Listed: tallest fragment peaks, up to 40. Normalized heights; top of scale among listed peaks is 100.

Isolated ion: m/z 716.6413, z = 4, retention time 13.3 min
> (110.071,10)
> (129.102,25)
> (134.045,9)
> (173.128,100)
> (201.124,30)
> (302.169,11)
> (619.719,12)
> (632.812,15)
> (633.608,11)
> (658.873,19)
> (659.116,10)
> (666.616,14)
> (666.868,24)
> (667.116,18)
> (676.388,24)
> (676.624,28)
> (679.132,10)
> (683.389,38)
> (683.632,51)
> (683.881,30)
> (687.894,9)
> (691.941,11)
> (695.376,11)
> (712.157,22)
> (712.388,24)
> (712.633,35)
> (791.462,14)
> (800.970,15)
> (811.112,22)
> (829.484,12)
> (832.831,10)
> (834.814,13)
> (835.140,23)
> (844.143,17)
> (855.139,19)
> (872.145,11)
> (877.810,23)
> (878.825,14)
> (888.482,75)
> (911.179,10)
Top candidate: SITAKAKKKEKEKEKKEEEKMEVD (good)
Mods: none | Theoretical neutral mass: 2862.5372 Da | Matched intensity: 46% | Cleavages seen: 6 of 23 | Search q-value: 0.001 | Species: Homo sapiens | Order not shown by the fragments: S1-I2, A4-E14, K15-M21
Identified fragments: 134.05 -> y1+ | 632.81 -> y10++ | 888.48 -> y22+++ | 666.62 -> y22++++ | 201.12 -> b2+ | 302.17 -> b3+ | 834.81 -> b21+++ | 877.81 -> b22+++ | 791.46 -> b14-H2O++ | 173.13 -> a2+ | 712.39 -> prec-NH3++++ | 666.87 -> y22++++ 13C | 667.12 -> y22++++ 13C2 | 712.63 -> prec-NH3++++ 13C

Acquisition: Species listed for the study: Escherichia coli and Homo sapiens. Sample conditions: strain: A549; material: cells. Prep note: protease digestion skipped. Run on Orbitrap Exploris 480, fragmented with HCD.